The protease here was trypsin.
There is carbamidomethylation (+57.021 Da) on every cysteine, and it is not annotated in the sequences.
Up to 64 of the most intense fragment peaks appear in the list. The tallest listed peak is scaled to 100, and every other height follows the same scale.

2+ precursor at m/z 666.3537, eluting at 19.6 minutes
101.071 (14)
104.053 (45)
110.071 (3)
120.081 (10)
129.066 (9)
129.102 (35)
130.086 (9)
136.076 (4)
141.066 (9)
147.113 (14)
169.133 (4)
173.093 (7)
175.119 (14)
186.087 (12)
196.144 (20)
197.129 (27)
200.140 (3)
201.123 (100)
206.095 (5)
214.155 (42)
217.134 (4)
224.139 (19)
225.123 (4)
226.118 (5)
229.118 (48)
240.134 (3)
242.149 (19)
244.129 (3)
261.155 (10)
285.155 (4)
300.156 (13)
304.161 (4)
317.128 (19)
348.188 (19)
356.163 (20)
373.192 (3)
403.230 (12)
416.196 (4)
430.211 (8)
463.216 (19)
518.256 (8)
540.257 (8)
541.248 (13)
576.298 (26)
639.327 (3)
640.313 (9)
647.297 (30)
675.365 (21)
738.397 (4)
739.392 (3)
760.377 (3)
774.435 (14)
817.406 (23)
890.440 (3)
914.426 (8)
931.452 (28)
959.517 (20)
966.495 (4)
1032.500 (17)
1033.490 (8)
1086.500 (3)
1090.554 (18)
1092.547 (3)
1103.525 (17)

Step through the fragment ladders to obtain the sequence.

The precursor appears at m/z 666.3537 with charge 2+; its neutral mass is 1330.693 Da.

y series (read from the C-terminus; start 19.018, water plus a proton):
y1 147.113: +128.095 = K
y2 261.155: +114.042 = N
y3 348.188: +87.033 = S
y4 463.216: +115.028 = D
y5 576.298: +113.082 = L/I
y6 675.365: +99.067 = V
y7 774.435: +99.070 = V
y9 959.517: +185.082 = a gap, perhaps A + N, or G + Q
y10 1090.554: +131.037 = M
Difference between MH+ and the last y ion: 241.15 = a gap, perhaps L/I + Q

b ions, from the N-terminus, starting at a proton (1.007):
b2 242.149: +241.142 = a gap, perhaps L/I + Q
b3 373.192: +131.043 = M
b4 430.211: +57.019 = G

The complement of y 774.435 lies 128.06 from b 430.211: Q

That gives [gap 241.142]MGQVVLDSNK; these steps do not settle the rest. L is written for L/I.

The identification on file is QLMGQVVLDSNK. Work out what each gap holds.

241.142: QL, 241.143 by calculation
Whole peptide: calculated 1330.691 Da, measured 1330.693.

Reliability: 0.99
Peak labels:
y1 +K	147.113
y2 +N	261.155
y3 +S	348.188
y4 +D	463.216
y5 +L	576.298
y6 +V	675.365
y7 +V	774.435
y9 +GQ	959.517
y10 +M	1090.554
b2 +QL	242.149
b3 +M	373.192
b4 +G	430.211
y1-18	129.102
y1-17	130.086
y2-17	244.129
b2-18	224.139
b2-17	225.123
b3-17	356.163
b5-18	540.257
b5-17	541.248
b6-18	639.327
b6-17	640.313
b7-18	738.397
a1	101.071
a2	214.155
internal GQ	186.087
internal LD-28	201.123
internal LD	229.118
internal GQV	285.155
internal MGQ	317.128
internal MGQV	416.196
immonium M	104.053